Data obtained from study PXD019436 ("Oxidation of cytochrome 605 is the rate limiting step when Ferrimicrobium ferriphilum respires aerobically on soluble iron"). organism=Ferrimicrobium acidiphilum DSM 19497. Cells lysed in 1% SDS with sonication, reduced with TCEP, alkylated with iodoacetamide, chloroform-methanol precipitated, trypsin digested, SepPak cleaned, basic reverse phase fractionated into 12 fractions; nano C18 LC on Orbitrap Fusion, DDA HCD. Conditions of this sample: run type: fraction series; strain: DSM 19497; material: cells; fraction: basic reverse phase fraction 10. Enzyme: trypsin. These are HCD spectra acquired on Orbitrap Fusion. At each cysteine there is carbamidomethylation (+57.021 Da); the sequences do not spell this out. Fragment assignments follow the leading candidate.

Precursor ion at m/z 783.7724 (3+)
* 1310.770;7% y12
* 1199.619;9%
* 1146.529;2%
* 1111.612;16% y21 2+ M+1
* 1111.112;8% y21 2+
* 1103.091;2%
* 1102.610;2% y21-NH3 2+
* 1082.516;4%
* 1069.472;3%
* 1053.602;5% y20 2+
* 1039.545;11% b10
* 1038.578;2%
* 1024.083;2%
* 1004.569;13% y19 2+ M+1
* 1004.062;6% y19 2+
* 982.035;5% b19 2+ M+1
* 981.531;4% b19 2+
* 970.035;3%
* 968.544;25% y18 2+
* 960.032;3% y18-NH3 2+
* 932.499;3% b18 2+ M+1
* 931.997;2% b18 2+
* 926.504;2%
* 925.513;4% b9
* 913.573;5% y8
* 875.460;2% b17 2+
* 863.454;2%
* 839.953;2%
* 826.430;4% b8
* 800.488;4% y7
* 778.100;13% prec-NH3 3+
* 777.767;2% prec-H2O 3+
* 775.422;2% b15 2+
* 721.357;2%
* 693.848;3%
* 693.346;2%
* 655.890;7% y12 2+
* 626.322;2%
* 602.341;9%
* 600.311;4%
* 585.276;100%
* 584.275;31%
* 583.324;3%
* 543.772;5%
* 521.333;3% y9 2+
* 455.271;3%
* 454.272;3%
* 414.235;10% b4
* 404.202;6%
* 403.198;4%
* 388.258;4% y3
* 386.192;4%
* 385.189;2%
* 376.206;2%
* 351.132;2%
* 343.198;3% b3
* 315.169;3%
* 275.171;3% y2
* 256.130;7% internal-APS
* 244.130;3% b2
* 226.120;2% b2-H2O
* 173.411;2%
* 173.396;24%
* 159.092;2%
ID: KDVAPSEVVNPGDKIEALVLQK
Posterior probability: 99%
Chemical formula: C104H177N27O34
Calculated monoisotopic mass: 2348.2951 Da
Error: +0.1 ppm
Cleavages seen: 14 of 21
Source protein: 30S ribosomal protein S1 (rpsA, A0A0D8FSJ1)
Taxon: Ferrimicrobium acidiphilum
Precursor neutral mass: 2348.295 Da